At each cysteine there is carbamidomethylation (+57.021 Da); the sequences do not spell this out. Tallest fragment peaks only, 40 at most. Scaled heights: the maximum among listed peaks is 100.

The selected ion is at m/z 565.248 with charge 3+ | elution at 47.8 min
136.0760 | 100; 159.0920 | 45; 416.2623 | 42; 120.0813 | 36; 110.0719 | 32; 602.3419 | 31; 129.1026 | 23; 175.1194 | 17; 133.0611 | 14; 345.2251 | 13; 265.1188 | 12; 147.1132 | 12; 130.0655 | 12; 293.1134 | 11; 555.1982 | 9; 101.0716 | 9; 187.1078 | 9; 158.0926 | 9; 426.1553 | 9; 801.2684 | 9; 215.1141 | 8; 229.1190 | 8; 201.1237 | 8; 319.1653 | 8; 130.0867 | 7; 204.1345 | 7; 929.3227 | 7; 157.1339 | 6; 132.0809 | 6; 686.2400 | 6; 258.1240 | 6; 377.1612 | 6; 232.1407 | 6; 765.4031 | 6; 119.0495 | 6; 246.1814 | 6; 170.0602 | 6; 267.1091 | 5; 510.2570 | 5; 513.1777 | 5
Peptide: CQHEMDQYWAIGR
Est. probability: 99%
Other possibilities: n/a
Calculated monoisotopic mass: 1692.7137 Da | Bond coverage: 10 of 12 | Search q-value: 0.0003 | Source protein: Complement component C8 beta chain (C8B, A0A3Q2LBD1) | Protein's organism: Equus caballus | Neutral mass: 1692.722 Da
Identified fragments: 136.08 (Imm-Y), 159.09 (Imm-W), 416.26 (y4), 110.07 (Imm-H), 602.34 (y5), 175.12 (y1), 345.23 (y3), 555.20 (b4), 101.07 (Imm-Q), 158.09 (y1-NH3), 426.16 (b3), 801.27 (b6), 215.11 (y2-NH3), 929.32 (b7), 686.24 (b5), 258.12 (internal-WA), 232.14 (y2), 765.40 (y6), 267.11 (internal-HE), 513.18 (internal-HEMD)

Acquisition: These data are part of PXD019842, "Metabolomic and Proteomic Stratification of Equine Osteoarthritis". The sample material stems from Equus caballus. Sample details: material: synovial fluid; extract: ProteoMiner depleted. Proteins were digested with trypsin. The peptides were measured on Q Exactive.